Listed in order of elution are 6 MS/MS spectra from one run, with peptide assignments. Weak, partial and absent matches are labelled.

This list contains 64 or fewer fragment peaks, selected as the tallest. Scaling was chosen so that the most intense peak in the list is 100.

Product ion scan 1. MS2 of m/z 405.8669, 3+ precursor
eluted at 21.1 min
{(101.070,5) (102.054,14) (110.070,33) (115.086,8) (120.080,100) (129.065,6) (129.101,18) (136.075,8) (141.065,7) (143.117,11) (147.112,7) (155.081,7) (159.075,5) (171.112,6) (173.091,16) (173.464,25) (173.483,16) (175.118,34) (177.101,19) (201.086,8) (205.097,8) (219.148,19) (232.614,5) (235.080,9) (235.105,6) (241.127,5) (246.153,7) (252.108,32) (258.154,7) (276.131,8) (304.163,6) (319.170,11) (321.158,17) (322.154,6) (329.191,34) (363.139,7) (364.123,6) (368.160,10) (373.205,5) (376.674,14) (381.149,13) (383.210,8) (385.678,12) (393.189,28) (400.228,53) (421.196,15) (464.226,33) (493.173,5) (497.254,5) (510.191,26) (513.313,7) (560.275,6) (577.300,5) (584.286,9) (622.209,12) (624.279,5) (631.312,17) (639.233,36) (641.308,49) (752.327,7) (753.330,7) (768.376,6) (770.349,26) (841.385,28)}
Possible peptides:
* AGFVAEGSNHAR (confident)
Peak labels:
{(101.070,5)[a2] (102.054,14)[imm(E)] (110.070,33)[imm(H)] (115.086,8)[n/a] (120.080,100)[imm(F)] (129.065,6)[b2] (129.101,18)[n/a] (136.075,8)[n/a] (141.065,7)[n/a] (143.117,11)[n/a] (147.112,7)[n/a] (155.081,7)[n/a] (159.075,5)[n/a] (171.112,6)[n/a] (173.091,16)[n/a] (173.464,25)[n/a] (173.483,16)[n/a] (175.118,34)[y1] (177.101,19)[n/a] (201.086,8)[n/a] (205.097,8)[n/a] (219.148,19)[n/a] (232.614,5)[n/a] (235.080,9)[n/a] (235.105,6)[n/a] (241.127,5)[n/a] (246.153,7)[y2] (252.108,32)[n/a] (258.154,7)[n/a] (276.131,8)[b3] (304.163,6)[internal GFV] (319.170,11)[n/a] (321.158,17)[y6^2] (322.154,6)[n/a] (329.191,34)[n/a] (363.139,7)[n/a] (364.123,6)[n/a] (368.160,10)[n/a] (373.205,5)[n/a] (376.674,14)[y7-H2O^2] (381.149,13)[n/a] (383.210,8)[y3] (385.678,12)[y7^2] (393.189,28)[n/a] (400.228,53)[n/a] (421.196,15)[y8^2] (464.226,33)[n/a] (493.173,5)[n/a] (497.254,5)[y4] (510.191,26)[n/a] (513.313,7)[n/a] (560.275,6)[n/a] (577.300,5)[n/a] (584.286,9)[y5] (622.209,12)[n/a] (624.279,5)[y6-NH3] (631.312,17)[n/a] (639.233,36)[n/a] (641.308,49)[y6] (752.327,7)[n/a] (753.330,7)[n/a] (768.376,6)[n/a] (770.349,26)[y7] (841.385,28)[y8]}
Another precursor seems to contribute: NHEEELAAM[+15.9949]R [z=3] - b2 252.11, y2 322.15, b3 381.15, y3 393.19, y4 464.23, b4 510.19, b5 639.23

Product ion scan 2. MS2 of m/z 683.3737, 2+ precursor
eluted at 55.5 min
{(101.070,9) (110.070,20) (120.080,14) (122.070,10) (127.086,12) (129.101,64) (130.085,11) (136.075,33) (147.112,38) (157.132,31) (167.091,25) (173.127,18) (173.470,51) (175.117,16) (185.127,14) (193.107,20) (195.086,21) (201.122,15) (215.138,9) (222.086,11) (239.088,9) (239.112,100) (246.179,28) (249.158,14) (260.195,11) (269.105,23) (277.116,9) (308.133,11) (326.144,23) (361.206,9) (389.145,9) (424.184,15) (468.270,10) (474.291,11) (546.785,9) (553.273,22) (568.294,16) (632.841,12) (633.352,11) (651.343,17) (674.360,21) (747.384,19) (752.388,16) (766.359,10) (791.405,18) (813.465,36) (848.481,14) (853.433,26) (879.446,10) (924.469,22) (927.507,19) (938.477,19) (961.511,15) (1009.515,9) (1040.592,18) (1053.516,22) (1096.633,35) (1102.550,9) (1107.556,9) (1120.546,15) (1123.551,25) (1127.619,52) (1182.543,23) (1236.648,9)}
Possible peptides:
* THSLNPLELDVK (confident)
Peak labels:
{(101.070,9)[n/a] (110.070,20)[imm(H)] (120.080,14)[n/a] (122.070,10)[n/a] (127.086,12)[n/a] (129.101,64)[y1-H2O] (130.085,11)[y1-NH3] (136.075,33)[n/a] (147.112,38)[y1] (157.132,31)[n/a] (167.091,25)[n/a] (173.127,18)[n/a] (173.470,51)[n/a] (175.117,16)[n/a] (185.127,14)[n/a] (193.107,20)[n/a] (195.086,21)[n/a] (201.122,15)[n/a] (215.138,9)[n/a] (222.086,11)[n/a] (239.088,9)[n/a] (239.112,100)[b2] (246.179,28)[y2] (249.158,14)[n/a] (260.195,11)[n/a] (269.105,23)[n/a] (277.116,9)[n/a] (308.133,11)[b3-H2O] (326.144,23)[b3] (361.206,9)[y3] (389.145,9)[n/a] (424.184,15)[n/a] (468.270,10)[n/a] (474.291,11)[y4] (546.785,9)[n/a] (553.273,22)[b5] (568.294,16)[internal PLELD] (632.841,12)[y11^2] (633.352,11)[n/a] (651.343,17)[n/a] (674.360,21)[precursor-H2O^2] (747.384,19)[n/a] (752.388,16)[n/a] (766.359,10)[n/a] (791.405,18)[n/a] (813.465,36)[y7] (848.481,14)[n/a] (853.433,26)[n/a] (879.446,10)[n/a] (924.469,22)[n/a] (927.507,19)[y8] (938.477,19)[n/a] (961.511,15)[n/a] (1009.515,9)[n/a] (1040.592,18)[y9] (1053.516,22)[n/a] (1096.633,35)[n/a] (1102.550,9)[b10-H2O] (1107.556,9)[n/a] (1120.546,15)[b10] (1123.551,25)[n/a] (1127.619,52)[y10] (1182.543,23)[n/a] (1236.648,9)[n/a]}
Another precursor seems to contribute: ALEEATTYALER [z=2] - y1 175.12, b2 185.13, y5 651.34, y6 752.39, y7 853.43, y8 924.47, y9 1053.52

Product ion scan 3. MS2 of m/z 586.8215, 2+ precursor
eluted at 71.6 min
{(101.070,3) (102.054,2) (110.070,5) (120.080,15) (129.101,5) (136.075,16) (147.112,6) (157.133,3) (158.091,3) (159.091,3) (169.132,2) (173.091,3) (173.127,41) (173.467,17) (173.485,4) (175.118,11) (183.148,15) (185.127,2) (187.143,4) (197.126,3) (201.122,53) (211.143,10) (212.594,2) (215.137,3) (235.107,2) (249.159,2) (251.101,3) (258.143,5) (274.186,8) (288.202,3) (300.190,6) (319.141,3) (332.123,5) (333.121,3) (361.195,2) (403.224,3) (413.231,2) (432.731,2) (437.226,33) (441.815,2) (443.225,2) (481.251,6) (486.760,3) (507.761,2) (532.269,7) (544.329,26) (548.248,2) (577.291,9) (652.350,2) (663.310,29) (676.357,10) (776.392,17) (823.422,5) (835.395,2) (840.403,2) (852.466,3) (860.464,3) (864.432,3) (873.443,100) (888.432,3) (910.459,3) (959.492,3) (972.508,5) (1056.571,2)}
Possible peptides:
* SLVPLMEEVR (confident)
Peak labels:
{(101.070,3)[n/a] (102.054,2)[imm(E)] (110.070,5)[n/a] (120.080,15)[n/a] (129.101,5)[n/a] (136.075,16)[n/a] (147.112,6)[n/a] (157.133,3)[n/a] (158.091,3)[y1-NH3] (159.091,3)[n/a] (169.132,2)[internal VP-CO] (173.091,3)[n/a] (173.127,41)[a2] (173.467,17)[n/a] (173.485,4)[n/a] (175.118,11)[y1] (183.148,15)[internal PL-CO] (185.127,2)[n/a] (187.143,4)[n/a] (197.126,3)[internal VP] (201.122,53)[b2] (211.143,10)[internal PL] (212.594,2)[n/a] (215.137,3)[n/a] (235.107,2)[n/a] (249.159,2)[n/a] (251.101,3)[n/a] (258.143,5)[n/a] (274.186,8)[y2] (288.202,3)[n/a] (300.190,6)[b3] (319.141,3)[n/a] (332.123,5)[n/a] (333.121,3)[n/a] (361.195,2)[n/a] (403.224,3)[y3] (413.231,2)[n/a] (432.731,2)[n/a] (437.226,33)[y7^2] (441.815,2)[n/a] (443.225,2)[n/a] (481.251,6)[n/a] (486.760,3)[y8^2] (507.761,2)[n/a] (532.269,7)[y4] (544.329,26)[n/a] (548.248,2)[n/a] (577.291,9)[n/a] (652.350,2)[n/a] (663.310,29)[y5] (676.357,10)[n/a] (776.392,17)[y6] (823.422,5)[n/a] (835.395,2)[n/a] (840.403,2)[n/a] (852.466,3)[n/a] (860.464,3)[n/a] (864.432,3)[n/a] (873.443,100)[y7] (888.432,3)[n/a] (910.459,3)[n/a] (959.492,3)[n/a] (972.508,5)[y8] (1056.571,2)[n/a]}

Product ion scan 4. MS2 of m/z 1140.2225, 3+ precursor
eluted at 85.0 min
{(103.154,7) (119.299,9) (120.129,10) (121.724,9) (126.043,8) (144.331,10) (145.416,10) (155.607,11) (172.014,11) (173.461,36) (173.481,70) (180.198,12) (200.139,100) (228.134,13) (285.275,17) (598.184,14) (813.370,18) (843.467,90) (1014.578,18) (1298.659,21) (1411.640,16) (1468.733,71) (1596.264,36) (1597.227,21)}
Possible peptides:
* NIPTTANEFLTHEGYYVPDENGLPIGQSVSR (possible)
Peak labels:
{(103.154,7)[n/a] (119.299,9)[n/a] (120.129,10)[n/a] (121.724,9)[n/a] (126.043,8)[n/a] (144.331,10)[n/a] (145.416,10)[n/a] (155.607,11)[n/a] (172.014,11)[n/a] (173.461,36)[n/a] (173.481,70)[n/a] (180.198,12)[n/a] (200.139,100)[a2] (228.134,13)[b2] (285.275,17)[n/a] (598.184,14)[n/a] (813.370,18)[n/a] (843.467,90)[y8] (1014.578,18)[n/a] (1298.659,21)[n/a] (1411.640,16)[n/a] (1468.733,71)[b13] (1596.264,36)[y29^2] (1597.227,21)[n/a]}

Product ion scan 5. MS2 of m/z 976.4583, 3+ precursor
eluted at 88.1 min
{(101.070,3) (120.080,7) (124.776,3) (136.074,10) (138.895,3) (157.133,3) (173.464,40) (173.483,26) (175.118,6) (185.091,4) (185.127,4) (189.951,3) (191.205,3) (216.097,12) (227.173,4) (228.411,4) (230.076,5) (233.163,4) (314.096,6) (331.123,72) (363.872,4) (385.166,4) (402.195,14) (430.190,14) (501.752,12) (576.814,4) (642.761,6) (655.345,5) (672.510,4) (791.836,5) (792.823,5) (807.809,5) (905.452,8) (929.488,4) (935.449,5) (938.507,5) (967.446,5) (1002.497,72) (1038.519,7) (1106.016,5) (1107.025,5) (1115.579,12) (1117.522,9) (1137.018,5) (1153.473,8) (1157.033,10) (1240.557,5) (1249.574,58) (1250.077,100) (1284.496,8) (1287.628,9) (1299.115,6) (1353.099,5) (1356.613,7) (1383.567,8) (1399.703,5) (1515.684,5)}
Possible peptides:
* TNDVPEYYREEGEMVIPSYGYFIR (probable)
Peak labels:
{(101.070,3)[n/a] (120.080,7)[imm(F)] (124.776,3)[n/a] (136.074,10)[imm(Y)] (138.895,3)[n/a] (157.133,3)[n/a] (173.464,40)[n/a] (173.483,26)[n/a] (175.118,6)[y1] (185.091,4)[internal PS] (185.127,4)[n/a] (189.951,3)[n/a] (191.205,3)[n/a] (216.097,12)[b2] (227.173,4)[n/a] (228.411,4)[n/a] (230.076,5)[internal ND] (233.163,4)[n/a] (314.096,6)[b3-NH3] (331.123,72)[b3] (363.872,4)[n/a] (385.166,4)[n/a] (402.195,14)[a4] (430.190,14)[b4] (501.752,12)[y8^2] (576.814,4)[n/a] (642.761,6)[n/a] (655.345,5)[y5] (672.510,4)[n/a] (791.836,5)[b13^2] (792.823,5)[n/a] (807.809,5)[n/a] (905.452,8)[y7] (929.488,4)[n/a] (935.449,5)[n/a] (938.507,5)[n/a] (967.446,5)[n/a] (1002.497,72)[y8] (1038.519,7)[n/a] (1106.016,5)[n/a] (1107.025,5)[n/a] (1115.579,12)[y9] (1117.522,9)[n/a] (1137.018,5)[n/a] (1153.473,8)[n/a] (1157.033,10)[n/a] (1240.557,5)[n/a] (1249.574,58)[y20^2] (1250.077,100)[y20^2+i] (1284.496,8)[n/a] (1287.628,9)[n/a] (1299.115,6)[y21^2] (1353.099,5)[n/a] (1356.613,7)[y22^2] (1383.567,8)[n/a] (1399.703,5)[n/a] (1515.684,5)[n/a]}

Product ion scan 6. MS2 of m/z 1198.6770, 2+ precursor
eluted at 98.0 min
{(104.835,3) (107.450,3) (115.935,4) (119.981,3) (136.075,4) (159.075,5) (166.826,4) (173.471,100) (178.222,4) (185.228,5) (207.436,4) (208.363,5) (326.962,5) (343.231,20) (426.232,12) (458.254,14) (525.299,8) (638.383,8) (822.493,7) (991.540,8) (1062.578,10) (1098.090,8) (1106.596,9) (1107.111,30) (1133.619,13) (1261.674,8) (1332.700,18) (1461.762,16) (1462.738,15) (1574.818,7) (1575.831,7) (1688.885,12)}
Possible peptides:
* IAPGTGLVLLEAQAASGYIIDPVK (probable)
Peak labels:
{(104.835,3)[n/a] (107.450,3)[n/a] (115.935,4)[n/a] (119.981,3)[n/a] (136.075,4)[imm(Y)] (159.075,5)[n/a] (166.826,4)[n/a] (173.471,100)[n/a] (178.222,4)[n/a] (185.228,5)[n/a] (207.436,4)[n/a] (208.363,5)[n/a] (326.962,5)[n/a] (343.231,20)[y3] (426.232,12)[internal PGTGL] (458.254,14)[y4] (525.299,8)[internal PGTGLV] (638.383,8)[n/a] (822.493,7)[b9] (991.540,8)[y9] (1062.578,10)[y10] (1098.090,8)[y22-NH3^2] (1106.596,9)[y22^2] (1107.111,30)[n/a] (1133.619,13)[y11] (1261.674,8)[y12] (1332.700,18)[y13] (1461.762,16)[y14] (1462.738,15)[n/a] (1574.818,7)[y15] (1575.831,7)[y15+i] (1688.885,12)[n/a]}

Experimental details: The material is from Labeo rohita. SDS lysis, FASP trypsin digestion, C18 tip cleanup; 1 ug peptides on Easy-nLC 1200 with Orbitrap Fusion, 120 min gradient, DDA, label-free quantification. The sample: material: intestine tissue; treatment: vehicle (PBS injection); time: 48 hours post infection. The enzyme used for digestion was trypsin. The fragmentation method was HCD, and the measurements were made on Orbitrap Fusion.